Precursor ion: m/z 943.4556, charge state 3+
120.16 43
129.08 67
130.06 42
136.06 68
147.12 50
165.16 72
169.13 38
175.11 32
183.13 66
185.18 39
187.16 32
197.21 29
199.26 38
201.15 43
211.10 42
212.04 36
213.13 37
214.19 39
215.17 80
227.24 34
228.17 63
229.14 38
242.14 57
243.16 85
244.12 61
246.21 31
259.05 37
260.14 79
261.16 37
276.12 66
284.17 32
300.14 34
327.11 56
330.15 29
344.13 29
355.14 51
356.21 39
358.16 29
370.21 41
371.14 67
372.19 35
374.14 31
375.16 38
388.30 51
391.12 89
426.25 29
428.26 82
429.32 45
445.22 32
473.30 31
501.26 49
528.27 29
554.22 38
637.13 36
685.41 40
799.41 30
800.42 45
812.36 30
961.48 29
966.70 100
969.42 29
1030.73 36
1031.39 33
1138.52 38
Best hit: M(+15.99)QDYTLEGEEGRDMMLLDALIQLK
P(correct): 90%
Chemical formula: C120H198N30O42S3
Monoisotopic mass: 2827.3442 Da
Matched intensity: 33%
Backbone bonds with an ion: 11 of 23
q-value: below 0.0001
Order not fixed by the main ion series: M1-Q2, T5-L6, G8-L17, A19-L20
Peak labels: [(147.12, "y_1"), (260.14, "y_2"), (388.30, "y_3"), (501.26, "y_4"), (685.41, "y_6"), (800.42, "y_7"), (966.70, "y_17^2"), (1031.39, "y_18^2"), (1138.52, "y_20^2"), (276.12, "b_2"), (391.12, "b_3"), (554.22, "b_4"), (129.08, "y_1-H2O"), (242.14, "y_2-H2O"), (370.21, "y_3-H2O"), (120.16, "a_1"), (136.06, "immonium Y")]

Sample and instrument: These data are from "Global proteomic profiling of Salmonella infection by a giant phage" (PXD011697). Sample organism: Salmonella phage SPN3US. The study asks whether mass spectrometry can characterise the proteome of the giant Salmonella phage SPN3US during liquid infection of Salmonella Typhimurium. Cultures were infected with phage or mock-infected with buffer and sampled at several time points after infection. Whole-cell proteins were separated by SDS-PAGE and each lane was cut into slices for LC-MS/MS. Sample details: material: cells; medium: M9CA medium with glucose. Proteolytic enzyme: trypsin. These spectra were measured on Orbitrap Fusion Lumos. Fragment tolerance: 0.5 m/z.